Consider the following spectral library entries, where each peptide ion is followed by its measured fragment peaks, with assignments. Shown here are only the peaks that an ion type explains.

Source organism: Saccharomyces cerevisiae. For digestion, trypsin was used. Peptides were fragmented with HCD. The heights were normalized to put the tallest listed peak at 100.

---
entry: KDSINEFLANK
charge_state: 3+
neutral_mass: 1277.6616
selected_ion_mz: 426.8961
mz_array: [102.055, 120.081, 129.103, 130.087, 147.114, 226.121, 244.130, 261.157, 332.193, 444.253, 445.281, 592.349]
intensity_array: [29, 100, 49, 15, 31, 15, 17, 19, 30, 7, 21, 7]
assignment: ["immonium E", "immonium F", "y_1-H2O", "y_1-NH3", "y_1", "b_2-H2O", "b_2", "y_2", "y_3", "b_4", "y_4", "y_5"]
Assignment confidence: near certain